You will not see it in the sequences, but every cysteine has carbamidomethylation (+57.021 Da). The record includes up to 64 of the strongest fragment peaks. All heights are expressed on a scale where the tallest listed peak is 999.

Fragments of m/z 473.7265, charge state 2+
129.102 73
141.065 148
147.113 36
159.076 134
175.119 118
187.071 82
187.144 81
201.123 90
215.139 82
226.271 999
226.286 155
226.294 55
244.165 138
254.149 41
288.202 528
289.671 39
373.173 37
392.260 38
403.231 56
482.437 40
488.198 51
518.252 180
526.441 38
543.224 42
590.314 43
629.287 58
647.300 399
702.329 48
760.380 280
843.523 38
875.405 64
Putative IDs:
1. ADLEDDIR (prob. 99%)
Modified residues: none | Monoisotopic mass: 945.4403 Da | Mass error: -2.0 ppm | Matched intensity: 45% | Bond coverage: 7 of 7 | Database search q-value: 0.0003 | Protein: CID domain-containing protein (CHLRE_04g222300v5, A0A2K3DUD6) | Location: 689-696 | Protein's organism: Chlamydomonas reinhardtii | Observed mass: 945.438 Da | Residues the ladder does not order: none
Peak labels:
175.119	y1
288.202	y2
403.231	y3
518.252	y4
647.300	y5
760.380	y6
875.405	y7
187.071	b2
629.287	y5-H2O
159.076	a2

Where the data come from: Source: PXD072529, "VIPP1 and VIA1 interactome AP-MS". Species in the dataset: Synechocystis sp. PCC 6803 and Chlamydomonas reinhardtii. The sample: extract: co-immunoprecipitation eluate, in-gel trypsin digest. The protease used was trypsin. Fragmentation: HCD.